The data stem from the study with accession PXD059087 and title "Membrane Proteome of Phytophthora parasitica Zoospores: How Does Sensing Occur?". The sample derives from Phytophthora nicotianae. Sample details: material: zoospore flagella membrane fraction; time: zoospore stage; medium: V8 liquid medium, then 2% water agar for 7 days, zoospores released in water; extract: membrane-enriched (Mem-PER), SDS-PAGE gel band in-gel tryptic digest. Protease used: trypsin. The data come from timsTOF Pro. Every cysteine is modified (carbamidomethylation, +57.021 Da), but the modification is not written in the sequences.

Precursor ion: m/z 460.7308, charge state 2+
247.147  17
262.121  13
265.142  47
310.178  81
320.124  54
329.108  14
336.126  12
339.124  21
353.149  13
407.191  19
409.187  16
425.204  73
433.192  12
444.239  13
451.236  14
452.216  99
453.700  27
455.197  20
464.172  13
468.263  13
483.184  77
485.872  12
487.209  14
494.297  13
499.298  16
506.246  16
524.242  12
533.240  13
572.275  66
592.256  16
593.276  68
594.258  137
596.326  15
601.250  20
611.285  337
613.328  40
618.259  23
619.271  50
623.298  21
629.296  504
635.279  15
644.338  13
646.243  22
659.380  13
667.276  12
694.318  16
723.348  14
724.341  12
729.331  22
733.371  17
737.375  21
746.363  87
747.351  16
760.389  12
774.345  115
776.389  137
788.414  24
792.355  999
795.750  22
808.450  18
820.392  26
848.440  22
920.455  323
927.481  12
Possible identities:
1) KYGFDYK, 99%
Modifications: none; Intensity explained: 71%
Labelled peaks:
247.147  17 = ?
262.121  13 = ?
265.142  47 = ?
310.178  81 = y2
320.124  54 = int GFD
329.108  14 = ?
336.126  12 = ?
339.124  21 = ?
353.149  13 = ?
407.191  19 = y3-H2O
409.187  16 = ?
425.204  73 = y3
433.192  12 = ?
444.239  13 = ?
451.236  14 = ?
452.216  99 = prec-NH3++
453.700  27 = ?
455.197  20 = ?
464.172  13 = ?
468.263  13 = ?
483.184  77 = ?
485.872  12 = ?
487.209  14 = ?
494.297  13 = ?
499.298  16 = ?
506.246  16 = ?
524.242  12 = ?
533.240  13 = ?
572.275  66 = y4
592.256  16 = ?
593.276  68 = b5-H2O
594.258  137 = b5-NH3
596.326  15 = ?
601.250  20 = ?
611.285  337 = b5
613.328  40 = ?
618.259  23 = ?
619.271  50 = ?
623.298  21 = ?
629.296  504 = y5
635.279  15 = ?
644.338  13 = ?
646.243  22 = ?
659.380  13 = ?
667.276  12 = ?
694.318  16 = ?
723.348  14 = ?
724.341  12 = ?
729.331  22 = ?
733.371  17 = ?
737.375  21 = ?
746.363  87 = ?
747.351  16 = ?
760.389  12 = ?
774.345  115 = b6
776.389  137 = ?
788.414  24 = ?
792.355  999 = y6
795.750  22 = ?
808.450  18 = ?
820.392  26 = ?
848.440  22 = ?
920.455  323 = prec
927.481  12 = ?